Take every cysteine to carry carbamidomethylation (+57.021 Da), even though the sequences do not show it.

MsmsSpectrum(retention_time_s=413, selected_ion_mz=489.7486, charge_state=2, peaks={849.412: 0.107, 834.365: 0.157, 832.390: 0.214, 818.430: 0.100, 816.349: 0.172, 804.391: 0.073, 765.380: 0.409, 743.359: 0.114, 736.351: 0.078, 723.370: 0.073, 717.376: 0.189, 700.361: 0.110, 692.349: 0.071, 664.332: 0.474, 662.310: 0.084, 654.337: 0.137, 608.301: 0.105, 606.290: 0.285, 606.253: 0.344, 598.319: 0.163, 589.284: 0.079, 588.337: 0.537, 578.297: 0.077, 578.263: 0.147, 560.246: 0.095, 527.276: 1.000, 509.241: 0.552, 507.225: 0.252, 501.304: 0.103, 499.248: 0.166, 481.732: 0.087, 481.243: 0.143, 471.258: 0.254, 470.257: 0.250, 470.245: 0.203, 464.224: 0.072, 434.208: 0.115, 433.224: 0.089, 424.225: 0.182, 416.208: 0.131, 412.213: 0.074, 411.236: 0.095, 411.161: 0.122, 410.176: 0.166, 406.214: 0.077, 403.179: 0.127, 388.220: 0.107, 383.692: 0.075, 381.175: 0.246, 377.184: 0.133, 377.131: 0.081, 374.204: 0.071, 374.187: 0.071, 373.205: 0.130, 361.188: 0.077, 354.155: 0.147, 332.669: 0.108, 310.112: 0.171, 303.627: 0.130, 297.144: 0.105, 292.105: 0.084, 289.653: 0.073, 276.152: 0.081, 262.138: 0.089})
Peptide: GGVTHGPPEK (99%)
Modified residues: none | Molecular formula: C42H67N13O14 | Monoisotopic mass: 977.4930 Da | Share of listed intensity explained: 40% | Backbone bonds with an ion: 7 of 9 | Order taken from the database: G1-V3
Ion assignments: 276.152 (y2), 373.205 (y3), 470.257 (y4), 527.276 (y5), 664.332 (y6), 332.669 (y6²⁺), 765.380 (y7), 509.241 (b6), 606.290 (b7), 832.390 (b9), 374.187 (y7-H2O²⁺), 434.208 (b5-H2O), 481.243 (a6), 578.297 (a7), 804.391 (a9), 381.175 (int. GPPE)

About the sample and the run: Sample details: organism: Macaca fascicularis; material: sperm. Protein cleavage by trypsin. These spectra were measured on timsTOF Pro.